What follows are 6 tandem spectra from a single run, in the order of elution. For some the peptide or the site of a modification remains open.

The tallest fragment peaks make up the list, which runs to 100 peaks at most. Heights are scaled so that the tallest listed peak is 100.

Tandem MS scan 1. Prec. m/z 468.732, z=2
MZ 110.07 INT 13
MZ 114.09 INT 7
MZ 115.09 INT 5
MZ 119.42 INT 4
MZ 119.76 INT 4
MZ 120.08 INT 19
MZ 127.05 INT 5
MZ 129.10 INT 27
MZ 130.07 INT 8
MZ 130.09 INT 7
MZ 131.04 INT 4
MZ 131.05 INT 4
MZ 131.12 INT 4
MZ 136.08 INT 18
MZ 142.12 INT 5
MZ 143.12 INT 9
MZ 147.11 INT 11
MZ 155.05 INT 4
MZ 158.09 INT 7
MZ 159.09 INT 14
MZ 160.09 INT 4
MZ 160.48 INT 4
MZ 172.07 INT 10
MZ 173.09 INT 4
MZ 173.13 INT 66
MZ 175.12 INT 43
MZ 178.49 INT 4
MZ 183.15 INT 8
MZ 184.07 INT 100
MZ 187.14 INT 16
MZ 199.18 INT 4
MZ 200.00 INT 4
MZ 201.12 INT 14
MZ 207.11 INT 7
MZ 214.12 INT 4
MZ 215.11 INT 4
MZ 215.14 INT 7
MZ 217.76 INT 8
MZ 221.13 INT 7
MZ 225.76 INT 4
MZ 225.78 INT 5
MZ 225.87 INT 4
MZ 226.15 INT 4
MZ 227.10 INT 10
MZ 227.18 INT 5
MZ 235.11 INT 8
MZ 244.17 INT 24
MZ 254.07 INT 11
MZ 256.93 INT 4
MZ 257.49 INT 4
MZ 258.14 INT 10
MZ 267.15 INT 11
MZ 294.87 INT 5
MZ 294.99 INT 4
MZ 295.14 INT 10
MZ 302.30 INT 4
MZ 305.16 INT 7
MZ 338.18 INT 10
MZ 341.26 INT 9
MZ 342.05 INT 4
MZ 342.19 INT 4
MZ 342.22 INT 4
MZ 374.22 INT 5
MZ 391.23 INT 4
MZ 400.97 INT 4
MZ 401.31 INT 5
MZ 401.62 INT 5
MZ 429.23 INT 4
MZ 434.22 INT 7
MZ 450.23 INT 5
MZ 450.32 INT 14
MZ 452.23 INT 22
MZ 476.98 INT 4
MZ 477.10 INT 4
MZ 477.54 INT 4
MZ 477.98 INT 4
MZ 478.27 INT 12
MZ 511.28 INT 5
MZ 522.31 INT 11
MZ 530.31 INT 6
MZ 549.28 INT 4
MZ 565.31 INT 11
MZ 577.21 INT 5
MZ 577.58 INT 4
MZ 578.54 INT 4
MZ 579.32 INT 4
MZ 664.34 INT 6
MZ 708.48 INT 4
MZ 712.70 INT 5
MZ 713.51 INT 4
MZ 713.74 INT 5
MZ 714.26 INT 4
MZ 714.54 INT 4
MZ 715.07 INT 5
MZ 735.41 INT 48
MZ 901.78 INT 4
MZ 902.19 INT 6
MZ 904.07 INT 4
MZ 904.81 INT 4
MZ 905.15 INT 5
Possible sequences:
1. GNTWSFPK - 90%
Bonds covered: 6 of 7; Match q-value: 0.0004
Identified fragments: 129.10 (y1-H2O), 244.17 (y2), 120.08 (imm(F)), 159.09 (imm(W)), 478.27 (y4), 147.11 (y1), 172.07 (b2), 130.09 (y1-NH3), 664.34 (y5), 155.05 (b2-NH3), 391.23 (y3), 226.15 (y2-H2O)
Likely also present: TVGLLGYGR (2+, m/z 468.27): 175.12 (y1), 201.12 (b2), 258.14 (b3), 452.23 (y4), 565.31 (y5), 735.41 (y7)

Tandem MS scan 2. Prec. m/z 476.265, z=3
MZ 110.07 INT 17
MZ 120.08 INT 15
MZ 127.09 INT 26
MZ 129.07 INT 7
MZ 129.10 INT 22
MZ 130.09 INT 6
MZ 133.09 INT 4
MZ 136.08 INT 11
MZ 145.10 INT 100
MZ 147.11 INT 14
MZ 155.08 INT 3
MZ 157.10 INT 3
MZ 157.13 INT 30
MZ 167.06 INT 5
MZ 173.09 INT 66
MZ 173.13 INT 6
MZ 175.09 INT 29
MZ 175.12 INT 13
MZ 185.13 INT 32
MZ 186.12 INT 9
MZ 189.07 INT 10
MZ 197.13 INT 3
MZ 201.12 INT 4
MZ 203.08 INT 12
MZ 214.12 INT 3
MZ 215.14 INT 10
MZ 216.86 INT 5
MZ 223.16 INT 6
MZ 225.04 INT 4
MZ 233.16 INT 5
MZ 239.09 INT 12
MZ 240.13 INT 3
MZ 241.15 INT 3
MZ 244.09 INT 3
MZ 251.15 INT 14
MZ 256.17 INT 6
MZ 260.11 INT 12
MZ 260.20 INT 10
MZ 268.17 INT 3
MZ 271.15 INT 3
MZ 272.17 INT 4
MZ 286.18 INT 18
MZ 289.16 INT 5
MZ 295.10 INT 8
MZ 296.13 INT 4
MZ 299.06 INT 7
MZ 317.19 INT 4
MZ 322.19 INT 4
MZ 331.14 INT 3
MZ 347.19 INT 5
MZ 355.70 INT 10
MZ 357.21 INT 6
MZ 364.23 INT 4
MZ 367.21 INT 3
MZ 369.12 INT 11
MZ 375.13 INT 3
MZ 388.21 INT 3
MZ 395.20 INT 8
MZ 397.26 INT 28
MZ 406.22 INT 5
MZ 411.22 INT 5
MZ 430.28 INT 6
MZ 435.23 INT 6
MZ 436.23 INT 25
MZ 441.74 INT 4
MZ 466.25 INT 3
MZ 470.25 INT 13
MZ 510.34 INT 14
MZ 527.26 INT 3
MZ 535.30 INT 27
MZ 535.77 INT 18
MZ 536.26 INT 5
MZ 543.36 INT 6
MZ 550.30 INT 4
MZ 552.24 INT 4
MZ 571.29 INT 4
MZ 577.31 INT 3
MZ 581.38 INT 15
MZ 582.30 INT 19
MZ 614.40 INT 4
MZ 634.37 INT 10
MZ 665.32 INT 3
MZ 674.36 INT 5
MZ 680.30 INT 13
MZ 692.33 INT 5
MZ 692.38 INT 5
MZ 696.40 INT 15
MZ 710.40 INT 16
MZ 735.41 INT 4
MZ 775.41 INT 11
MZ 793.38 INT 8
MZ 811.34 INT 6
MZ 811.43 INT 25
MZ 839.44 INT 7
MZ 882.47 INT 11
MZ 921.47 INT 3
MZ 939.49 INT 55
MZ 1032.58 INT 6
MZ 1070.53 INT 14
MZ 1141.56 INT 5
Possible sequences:
1. VSAHPSITVVFNR - 90%
Bonds covered: 7 of 12; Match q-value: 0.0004
Identified fragments: 535.30 (y4), 436.23 (y3), 110.07 (imm(H)), 120.08 (imm(F)), 175.12 (y1), 775.41 (b8-H2O), 634.37 (y5), 395.20 (b4), 1032.58 (y9), 692.38 (b7), 289.16 (y2), 674.36 (b7-H2O), 735.41 (y6), 240.13 (b3-H2O), 367.21 (a4), 388.21 (b8-H2O^2+)

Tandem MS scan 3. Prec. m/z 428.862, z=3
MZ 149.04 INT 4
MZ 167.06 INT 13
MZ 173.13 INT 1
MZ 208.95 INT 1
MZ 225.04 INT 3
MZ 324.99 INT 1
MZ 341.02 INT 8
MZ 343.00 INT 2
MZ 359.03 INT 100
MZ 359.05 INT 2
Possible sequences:
1. YHPFFDEAMK - 60%
2. something unlisted - 40%
Identified fragments: none

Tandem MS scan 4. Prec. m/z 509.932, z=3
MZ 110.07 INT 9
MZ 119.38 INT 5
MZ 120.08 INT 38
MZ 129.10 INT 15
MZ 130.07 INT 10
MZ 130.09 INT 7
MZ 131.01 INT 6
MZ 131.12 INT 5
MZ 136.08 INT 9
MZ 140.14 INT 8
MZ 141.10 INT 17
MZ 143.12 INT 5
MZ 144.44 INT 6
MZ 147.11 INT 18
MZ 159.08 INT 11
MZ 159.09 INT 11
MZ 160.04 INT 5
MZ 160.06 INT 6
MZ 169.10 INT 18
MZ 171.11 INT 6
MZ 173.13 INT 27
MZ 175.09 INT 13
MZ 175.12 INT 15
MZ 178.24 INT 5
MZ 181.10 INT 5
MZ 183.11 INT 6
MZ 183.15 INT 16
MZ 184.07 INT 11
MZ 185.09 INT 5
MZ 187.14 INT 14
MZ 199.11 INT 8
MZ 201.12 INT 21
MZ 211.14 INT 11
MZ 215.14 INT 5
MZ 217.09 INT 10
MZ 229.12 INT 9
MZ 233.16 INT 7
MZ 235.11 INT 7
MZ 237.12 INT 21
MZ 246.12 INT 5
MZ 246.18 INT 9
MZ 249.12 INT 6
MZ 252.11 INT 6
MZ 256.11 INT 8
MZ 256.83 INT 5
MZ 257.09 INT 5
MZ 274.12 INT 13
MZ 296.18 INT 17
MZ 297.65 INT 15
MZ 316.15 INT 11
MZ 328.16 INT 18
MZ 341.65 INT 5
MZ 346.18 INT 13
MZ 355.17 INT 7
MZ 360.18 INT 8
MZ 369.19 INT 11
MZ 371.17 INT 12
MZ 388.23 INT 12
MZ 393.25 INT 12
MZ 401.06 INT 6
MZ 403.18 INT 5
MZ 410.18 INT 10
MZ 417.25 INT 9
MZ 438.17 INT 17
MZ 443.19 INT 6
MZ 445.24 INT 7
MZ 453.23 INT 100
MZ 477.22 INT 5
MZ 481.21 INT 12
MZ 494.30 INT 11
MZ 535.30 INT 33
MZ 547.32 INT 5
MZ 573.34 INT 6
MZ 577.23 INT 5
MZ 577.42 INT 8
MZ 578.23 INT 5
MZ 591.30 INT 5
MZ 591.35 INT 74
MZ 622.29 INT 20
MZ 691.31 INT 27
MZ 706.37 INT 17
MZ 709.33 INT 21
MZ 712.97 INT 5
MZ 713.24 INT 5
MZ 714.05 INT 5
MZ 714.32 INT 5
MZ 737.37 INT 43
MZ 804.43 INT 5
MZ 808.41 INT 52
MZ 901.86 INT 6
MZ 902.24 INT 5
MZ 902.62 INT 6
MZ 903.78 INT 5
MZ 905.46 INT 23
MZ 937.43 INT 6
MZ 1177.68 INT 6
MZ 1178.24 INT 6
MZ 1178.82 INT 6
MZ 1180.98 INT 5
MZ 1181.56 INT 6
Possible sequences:
1. DANHAISLDPTFVK - 99%
Bonds covered: 9 of 13; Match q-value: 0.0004
Identified fragments: 591.35 (y5), 120.08 (imm(F)), 691.31 (b7-H2O), 709.33 (b7), 622.29 (b6), 328.16 (internal-PTF-H2O), 147.11 (y1), 706.37 (y6), 296.18 (y5^2+), 438.17 (b4), 129.10 (y1-H2O), 346.18 (internal-PTF), 393.25 (y3), 494.30 (y4), 159.08 (a2), 316.15 (internal-SLD), 410.18 (a4), 246.18 (y2), 110.07 (imm(H)), 445.24 (internal-PTFV), 130.09 (y1-NH3), 355.17 (b7^2+), 573.34 (y5-H2O), 937.43 (b9)

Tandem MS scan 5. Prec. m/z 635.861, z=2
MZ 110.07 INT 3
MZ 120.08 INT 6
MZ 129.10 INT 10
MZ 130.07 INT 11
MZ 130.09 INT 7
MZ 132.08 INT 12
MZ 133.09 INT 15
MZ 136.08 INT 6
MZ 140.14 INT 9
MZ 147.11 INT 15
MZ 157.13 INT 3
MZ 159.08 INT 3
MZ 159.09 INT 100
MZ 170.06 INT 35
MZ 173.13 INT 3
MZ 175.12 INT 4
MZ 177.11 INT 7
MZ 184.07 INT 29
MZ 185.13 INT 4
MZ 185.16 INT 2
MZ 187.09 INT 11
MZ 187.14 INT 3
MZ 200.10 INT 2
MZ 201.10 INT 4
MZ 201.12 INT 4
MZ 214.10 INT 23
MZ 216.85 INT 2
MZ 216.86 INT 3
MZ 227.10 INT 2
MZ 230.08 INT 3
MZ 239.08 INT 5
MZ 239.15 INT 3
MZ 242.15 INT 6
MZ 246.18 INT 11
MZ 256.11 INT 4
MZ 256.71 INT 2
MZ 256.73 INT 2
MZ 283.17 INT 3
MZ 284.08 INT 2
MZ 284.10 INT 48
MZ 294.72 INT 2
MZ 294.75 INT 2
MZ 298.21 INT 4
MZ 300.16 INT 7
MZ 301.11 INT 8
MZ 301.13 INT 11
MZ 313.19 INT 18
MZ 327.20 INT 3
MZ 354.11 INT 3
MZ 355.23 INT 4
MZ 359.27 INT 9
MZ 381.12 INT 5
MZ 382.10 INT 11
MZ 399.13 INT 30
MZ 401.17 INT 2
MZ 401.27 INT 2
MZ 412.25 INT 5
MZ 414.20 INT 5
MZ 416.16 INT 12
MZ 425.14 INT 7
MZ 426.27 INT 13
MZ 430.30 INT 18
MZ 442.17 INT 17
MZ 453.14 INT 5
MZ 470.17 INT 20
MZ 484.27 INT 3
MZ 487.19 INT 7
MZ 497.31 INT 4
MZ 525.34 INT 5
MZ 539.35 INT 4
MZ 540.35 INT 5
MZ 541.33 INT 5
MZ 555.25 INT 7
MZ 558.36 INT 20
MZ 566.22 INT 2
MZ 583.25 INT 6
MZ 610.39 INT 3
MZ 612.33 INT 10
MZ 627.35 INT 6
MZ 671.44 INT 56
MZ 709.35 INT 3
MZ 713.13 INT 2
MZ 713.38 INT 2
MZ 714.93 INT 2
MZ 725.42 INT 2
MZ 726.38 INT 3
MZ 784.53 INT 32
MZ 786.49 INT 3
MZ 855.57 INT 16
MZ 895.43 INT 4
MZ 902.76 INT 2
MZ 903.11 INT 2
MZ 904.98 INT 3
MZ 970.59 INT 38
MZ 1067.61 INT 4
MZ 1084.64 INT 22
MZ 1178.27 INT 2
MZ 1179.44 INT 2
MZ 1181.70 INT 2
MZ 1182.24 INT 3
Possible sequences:
1. WNDAIIQALVK - 99%
Bonds covered: 10 of 10; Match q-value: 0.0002
Identified fragments: 159.09 (imm(W)), 671.44 (y6), 284.10 (b2-NH3), 970.59 (y9), 784.53 (y7), 399.13 (b3-NH3), 1084.64 (y10), 558.36 (y5), 470.17 (b4-NH3), 313.19 (internal-IQA), 430.30 (y4), 855.57 (y8), 147.11 (y1), 426.27 (internal-AIIQ), 416.16 (b3), 301.13 (b2), 246.18 (y2), 129.10 (y1-H2O), 359.27 (y3), 301.11 (internal-NDA), 487.19 (b4), 300.16 (internal-DAI), 130.09 (y1-NH3), 627.35 (precursor-NH3^2+), 583.25 (b5-NH3), 242.15 (internal-IQ), 541.33 (y5-NH3), 412.25 (internal-QALV), 414.20 (internal-NDAI), 185.13 (internal-AI), 355.23 (internal-IIQ), 298.21 (internal-AII), 1067.61 (y10-NH3), 895.43 (b8-NH3), 230.08 (internal-ND), 157.13 (internal-AI-CO), 200.10 (internal-QA)

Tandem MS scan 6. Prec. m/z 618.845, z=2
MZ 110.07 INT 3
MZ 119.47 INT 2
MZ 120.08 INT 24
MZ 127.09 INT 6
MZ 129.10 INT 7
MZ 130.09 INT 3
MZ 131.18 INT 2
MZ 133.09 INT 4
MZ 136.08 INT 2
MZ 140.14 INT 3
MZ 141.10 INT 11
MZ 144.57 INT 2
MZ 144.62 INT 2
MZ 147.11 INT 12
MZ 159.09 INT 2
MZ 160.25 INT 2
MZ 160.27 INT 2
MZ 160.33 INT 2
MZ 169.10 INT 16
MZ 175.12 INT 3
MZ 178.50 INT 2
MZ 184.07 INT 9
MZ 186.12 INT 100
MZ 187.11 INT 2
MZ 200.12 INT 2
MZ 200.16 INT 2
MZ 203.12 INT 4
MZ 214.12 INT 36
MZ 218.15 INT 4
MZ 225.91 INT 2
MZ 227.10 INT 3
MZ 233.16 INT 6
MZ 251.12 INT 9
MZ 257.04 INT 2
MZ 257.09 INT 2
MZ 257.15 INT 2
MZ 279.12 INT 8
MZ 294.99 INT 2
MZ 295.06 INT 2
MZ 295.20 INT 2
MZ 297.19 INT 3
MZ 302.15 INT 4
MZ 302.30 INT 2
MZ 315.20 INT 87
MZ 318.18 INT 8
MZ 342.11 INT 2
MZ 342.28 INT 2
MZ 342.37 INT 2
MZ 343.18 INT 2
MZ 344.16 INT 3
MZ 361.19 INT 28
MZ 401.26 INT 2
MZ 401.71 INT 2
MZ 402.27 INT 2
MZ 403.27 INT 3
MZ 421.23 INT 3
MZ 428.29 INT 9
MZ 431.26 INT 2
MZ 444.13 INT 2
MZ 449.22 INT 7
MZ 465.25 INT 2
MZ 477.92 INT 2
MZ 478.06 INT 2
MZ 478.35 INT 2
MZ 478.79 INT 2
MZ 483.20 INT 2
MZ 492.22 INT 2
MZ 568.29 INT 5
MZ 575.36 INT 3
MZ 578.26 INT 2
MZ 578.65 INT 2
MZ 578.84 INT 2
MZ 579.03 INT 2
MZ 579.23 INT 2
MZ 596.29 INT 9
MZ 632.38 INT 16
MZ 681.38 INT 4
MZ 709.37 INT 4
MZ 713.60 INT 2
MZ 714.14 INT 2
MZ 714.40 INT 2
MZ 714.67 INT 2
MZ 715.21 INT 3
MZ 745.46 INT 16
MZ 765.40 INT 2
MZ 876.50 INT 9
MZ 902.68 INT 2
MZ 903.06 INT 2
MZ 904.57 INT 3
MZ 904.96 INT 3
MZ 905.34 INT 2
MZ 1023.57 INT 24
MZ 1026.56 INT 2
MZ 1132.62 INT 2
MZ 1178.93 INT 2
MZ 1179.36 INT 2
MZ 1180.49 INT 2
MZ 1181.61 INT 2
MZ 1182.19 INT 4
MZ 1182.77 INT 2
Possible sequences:
1. NVFMLGFIPAK - 99%
Bonds covered: 9 of 10; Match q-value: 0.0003
Identified fragments: 186.12 (a2), 315.20 (y3), 214.12 (b2), 361.19 (b3), 120.08 (imm(F)), 1023.57 (y9), 169.10 (internal-PA), 745.46 (y7), 632.38 (y6), 147.11 (y1), 141.10 (internal-PA-CO), 876.50 (y8), 428.29 (y4), 251.12 (internal-FM-CO), 318.18 (internal-LGF), 279.12 (internal-FM), 449.22 (internal-FMLG), 129.10 (y1-H2O), 218.15 (y2), 302.15 (internal-MLG), 297.19 (y3-H2O), 130.09 (y1-NH3), 344.16 (b3-NH3), 575.36 (y5), 492.22 (b4), 431.26 (internal-LGFI), 343.18 (b3-H2O)

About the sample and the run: Organism(s): Phaffia rhodozyma. The study asks how the E3 ubiquitin ligase PTR1 regulates carotenoid, sterol and lipid metabolism in the astaxanthin-producing yeast Xanthophyllomyces dendrorhous. Ubiquitinated peptides from wild-type strain CBS 6938 cells were compared with those from a PTR1-disrupted mutant. Protease used: trypsin. Setup: Q Exactive HF-X, HCD.